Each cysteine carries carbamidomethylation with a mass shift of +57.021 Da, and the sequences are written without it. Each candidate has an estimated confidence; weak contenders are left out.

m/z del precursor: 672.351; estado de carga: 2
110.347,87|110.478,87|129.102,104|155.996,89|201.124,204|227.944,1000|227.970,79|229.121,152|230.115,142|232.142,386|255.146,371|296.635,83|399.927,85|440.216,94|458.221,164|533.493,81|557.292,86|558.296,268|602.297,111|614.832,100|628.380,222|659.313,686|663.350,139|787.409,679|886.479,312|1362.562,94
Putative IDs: {"DLTQVKGTGPDGR": "99%"}
Matched intensity: 60% | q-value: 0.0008 | Order not fixed by the main ion series: T3-Q4, T8-D11, G12-R13
Fragment ions:
- 659.313: y7
- 787.409: y8
- 232.142: y2
- 886.479: y9
- 558.296: y11²⁺
- 201.124: a2
- 458.221: b4
- 229.121: b2
- 230.115: int(TQ)
- 663.350: precursor-H2O²⁺
- 602.297: y6
- 614.832: y12²⁺
- 440.216: b4-H2O
- 557.292: b5

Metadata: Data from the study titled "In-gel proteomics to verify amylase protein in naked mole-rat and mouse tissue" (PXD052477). Species listed for the study: Mus musculus and Heterocephalus glaber. Recorded for this sample: extract: in-gel tryptic digest. The digesting enzyme was trypsin. Instrument: Orbitrap Exploris 480 (fragmentation by HCD).